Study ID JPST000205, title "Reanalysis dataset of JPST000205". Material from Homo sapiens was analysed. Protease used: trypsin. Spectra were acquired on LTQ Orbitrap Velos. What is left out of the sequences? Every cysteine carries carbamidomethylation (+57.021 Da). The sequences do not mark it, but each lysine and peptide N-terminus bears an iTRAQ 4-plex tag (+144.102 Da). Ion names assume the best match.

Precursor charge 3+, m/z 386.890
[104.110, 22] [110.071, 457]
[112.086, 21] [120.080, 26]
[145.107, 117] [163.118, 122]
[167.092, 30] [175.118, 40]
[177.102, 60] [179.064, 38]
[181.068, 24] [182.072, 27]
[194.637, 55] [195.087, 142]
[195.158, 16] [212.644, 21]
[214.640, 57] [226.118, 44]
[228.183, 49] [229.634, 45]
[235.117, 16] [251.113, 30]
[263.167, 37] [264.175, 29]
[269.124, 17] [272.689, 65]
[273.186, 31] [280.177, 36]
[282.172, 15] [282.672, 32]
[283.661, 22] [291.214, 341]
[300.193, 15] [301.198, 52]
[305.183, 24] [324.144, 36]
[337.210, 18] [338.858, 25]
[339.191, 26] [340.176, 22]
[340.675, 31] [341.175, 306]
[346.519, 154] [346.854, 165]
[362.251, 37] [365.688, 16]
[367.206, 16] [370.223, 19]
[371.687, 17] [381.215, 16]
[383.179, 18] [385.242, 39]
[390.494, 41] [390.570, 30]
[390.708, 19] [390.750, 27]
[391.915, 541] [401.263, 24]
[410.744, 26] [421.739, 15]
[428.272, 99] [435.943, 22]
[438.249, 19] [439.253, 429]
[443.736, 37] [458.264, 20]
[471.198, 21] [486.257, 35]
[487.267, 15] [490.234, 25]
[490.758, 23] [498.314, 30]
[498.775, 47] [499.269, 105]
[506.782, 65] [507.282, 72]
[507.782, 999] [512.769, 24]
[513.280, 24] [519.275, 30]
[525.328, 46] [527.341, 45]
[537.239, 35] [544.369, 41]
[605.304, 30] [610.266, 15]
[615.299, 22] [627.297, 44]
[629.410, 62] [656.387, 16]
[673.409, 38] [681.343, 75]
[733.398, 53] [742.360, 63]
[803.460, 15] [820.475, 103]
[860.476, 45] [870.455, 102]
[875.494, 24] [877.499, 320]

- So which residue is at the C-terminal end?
  That is lysine (K).

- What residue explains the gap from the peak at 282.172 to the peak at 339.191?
  Gap 57.019: glycine (G), residue mass 57.021.

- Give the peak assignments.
  m/z 110.071: H immonium
m/z 439.253: y6^2
m/z 291.214: y1
m/z 877.499: y6
m/z 820.475: y5
m/z 272.689: y3^2
m/z 194.637: y2^2
m/z 527.341: y3-17
m/z 860.476: y6-17
m/z 544.369: y3
m/z 673.409: y4
m/z 486.257: b3
m/z 264.175: y3-17^2
m/z 120.080: F immonium
m/z 339.191: b2
m/z 410.744: y5^2
m/z 615.299: b4
m/z 112.086: R-17 immonium
m/z 458.264: a3
m/z 337.210: y4^2
m/z 656.387: y4-17
m/z 381.215: precursor-17^3
m/z 282.172: b1
m/z 803.460: y5-17

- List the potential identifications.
  HGFERPK [99%]

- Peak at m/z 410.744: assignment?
  That peak, m/z 410.744, is y5^2: the last 5 residues (FERPK), charge 2+.

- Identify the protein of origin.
  Pyruvate dehydrogenase phosphatase regulatory subunit, mitochondrial (PDPR, Q8NCN5), residues 477 to 483.

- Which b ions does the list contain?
  b1, b2, b3 and b4.

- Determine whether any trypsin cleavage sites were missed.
  The peptide contains none.